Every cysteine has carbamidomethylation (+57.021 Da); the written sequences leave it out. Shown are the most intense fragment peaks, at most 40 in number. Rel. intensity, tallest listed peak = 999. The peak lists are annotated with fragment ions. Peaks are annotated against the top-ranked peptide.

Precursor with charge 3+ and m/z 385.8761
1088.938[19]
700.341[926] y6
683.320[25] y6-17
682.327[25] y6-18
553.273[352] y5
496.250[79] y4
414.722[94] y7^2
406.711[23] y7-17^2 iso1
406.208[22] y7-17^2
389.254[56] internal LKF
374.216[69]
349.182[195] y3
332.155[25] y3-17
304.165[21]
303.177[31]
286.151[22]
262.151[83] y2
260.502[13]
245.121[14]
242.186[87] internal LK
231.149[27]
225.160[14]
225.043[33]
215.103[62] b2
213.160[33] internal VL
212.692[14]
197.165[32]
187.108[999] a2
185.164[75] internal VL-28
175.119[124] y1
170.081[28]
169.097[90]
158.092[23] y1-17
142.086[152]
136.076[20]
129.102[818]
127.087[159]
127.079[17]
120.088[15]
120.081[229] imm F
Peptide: DVLKFGFSSR (99%)
Mods: none; Chemical formula: C53H82N14O15; Matched intensity: 69%; Backbone bonds with an ion: 8 of 9; Protein: Smad nuclear-interacting protein 1 (SNIP1, Q8TAD8); Location: 356-365; Observed mass: 1154.606 Da

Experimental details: Taxonomy: Homo sapiens. Digestion enzyme: trypsin. Fragmentation | HCD.